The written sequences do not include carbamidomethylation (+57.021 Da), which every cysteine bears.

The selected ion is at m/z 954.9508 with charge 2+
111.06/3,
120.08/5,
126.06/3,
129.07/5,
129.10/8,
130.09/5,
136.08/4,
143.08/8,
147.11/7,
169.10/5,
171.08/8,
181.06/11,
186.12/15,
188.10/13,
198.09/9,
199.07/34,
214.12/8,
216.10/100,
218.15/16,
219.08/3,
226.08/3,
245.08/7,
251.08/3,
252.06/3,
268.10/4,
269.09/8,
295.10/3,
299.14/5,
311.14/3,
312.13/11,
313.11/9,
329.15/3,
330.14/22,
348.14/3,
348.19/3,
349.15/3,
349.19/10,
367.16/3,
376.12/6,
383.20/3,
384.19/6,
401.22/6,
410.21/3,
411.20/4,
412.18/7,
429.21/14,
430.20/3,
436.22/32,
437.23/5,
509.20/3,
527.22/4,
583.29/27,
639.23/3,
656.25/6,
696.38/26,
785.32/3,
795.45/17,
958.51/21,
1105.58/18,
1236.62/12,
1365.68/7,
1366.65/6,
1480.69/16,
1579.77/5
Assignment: NTNVDEMFYVLFSMAK
Chance of being right: 99%
Precursor error: +3.8 ppm
From protein: GTP-binding protein Rhes (RASD2, Q96D21)
Residues: 176-191
Identified fragments: 120.08 is imm. F, 129.10 is y1-H2O, 130.09 is y1-NH3, 136.08 is imm. Y, 147.11 is y1, 186.12 is int. NV-CO, 188.10 is a2, 198.09 is b2-H2O, 199.07 is b2-NH3, 214.12 is int. NV, 216.10 is b2, 218.15 is y2, 219.08 is int. SM, 245.08 is int. DE, 311.14 is int. FY, 312.13 is b3-H2O, 313.11 is b3-NH3, 329.15 is int. NVD, 330.14 is b3, 348.19 is int. LFS, 349.19 is y3, 376.12 is int. DEM, 401.22 is a4, 410.21 is int. FYV, 411.20 is b4-H2O, 412.18 is b4-NH3, 429.21 is b4, 436.22 is y4, 527.22 is b5-NH3, 583.29 is y5, 656.25 is b6-NH3, 696.38 is y6, 795.45 is y7, 958.51 is y8, 1105.58 is y9, 1236.62 is y10, 1480.69 is y12, 1579.77 is y13

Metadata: The material is from Homo sapiens. Proteolytic enzyme: trypsin. Fragmentation: HCD.